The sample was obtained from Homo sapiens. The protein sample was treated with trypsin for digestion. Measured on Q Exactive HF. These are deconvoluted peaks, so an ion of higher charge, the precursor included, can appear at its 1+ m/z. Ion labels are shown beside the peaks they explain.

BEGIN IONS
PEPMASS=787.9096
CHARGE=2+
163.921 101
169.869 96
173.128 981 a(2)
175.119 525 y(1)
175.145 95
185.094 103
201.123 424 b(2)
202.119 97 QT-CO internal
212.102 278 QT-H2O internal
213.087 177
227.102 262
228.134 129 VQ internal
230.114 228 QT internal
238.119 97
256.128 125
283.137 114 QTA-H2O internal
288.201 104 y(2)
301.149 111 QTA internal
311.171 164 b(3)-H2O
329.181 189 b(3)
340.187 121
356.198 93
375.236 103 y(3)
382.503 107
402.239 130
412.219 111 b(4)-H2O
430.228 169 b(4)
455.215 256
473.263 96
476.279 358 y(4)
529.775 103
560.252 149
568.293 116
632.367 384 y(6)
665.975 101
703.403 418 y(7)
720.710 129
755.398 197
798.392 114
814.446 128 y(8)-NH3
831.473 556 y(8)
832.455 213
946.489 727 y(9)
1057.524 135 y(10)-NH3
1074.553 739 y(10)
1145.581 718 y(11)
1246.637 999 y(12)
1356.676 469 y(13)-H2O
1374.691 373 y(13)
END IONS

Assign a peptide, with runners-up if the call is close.
TVQTAQDQAGVTSIR [near certain]

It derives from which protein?
Unconventional myosin-XIX (MYO19, Q96H55), residues 901 to 915.

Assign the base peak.
The ion observed at m/z 1246.637 is y(12). It represents the last 12 residues (TAQDQAGVTSIR), charge 1+.

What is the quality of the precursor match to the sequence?
The theoretical value, m/z 787.9103, yields a relative error of -0.9 ppm.